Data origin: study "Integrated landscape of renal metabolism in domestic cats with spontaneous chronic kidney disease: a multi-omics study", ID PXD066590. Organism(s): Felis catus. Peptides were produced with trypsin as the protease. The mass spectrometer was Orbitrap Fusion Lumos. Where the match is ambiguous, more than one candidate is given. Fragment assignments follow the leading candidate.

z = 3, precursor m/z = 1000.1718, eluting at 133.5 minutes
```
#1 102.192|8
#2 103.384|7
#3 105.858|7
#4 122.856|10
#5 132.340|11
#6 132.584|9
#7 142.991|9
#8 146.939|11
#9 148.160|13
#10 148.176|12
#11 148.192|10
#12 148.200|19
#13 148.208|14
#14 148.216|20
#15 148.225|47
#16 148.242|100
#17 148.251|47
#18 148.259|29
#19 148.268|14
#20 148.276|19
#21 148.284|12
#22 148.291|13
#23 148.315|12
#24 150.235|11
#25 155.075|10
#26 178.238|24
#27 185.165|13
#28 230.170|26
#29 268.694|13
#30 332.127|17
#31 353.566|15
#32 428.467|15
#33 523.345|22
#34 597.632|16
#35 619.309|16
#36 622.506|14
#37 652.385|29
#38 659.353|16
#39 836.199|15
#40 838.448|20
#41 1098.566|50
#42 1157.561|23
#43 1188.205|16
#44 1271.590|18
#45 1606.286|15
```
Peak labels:
523.345 y2
652.385 y3
838.448 y5
1098.566 y7
332.127 b3
1157.561 b10
230.170 intact tag
Likeliest peptide: MEAVLRENVDNLQSSLTPYADEFK(tmt) 0.90
Modified residues: a TMT 6/10/11-plex tag on K24
Elemental formula: C128[13C]4H209N32[15N]O44S
Explained intensity: 21%
Backbone bonds with an ion: 6 of 23
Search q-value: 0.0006
Source protein: Apolipoprotein A-IV (APOA4, M3W955)
Protein positions: 164-187
Protein's organism: Felis catus
Precursor neutral mass: 2997.494 Da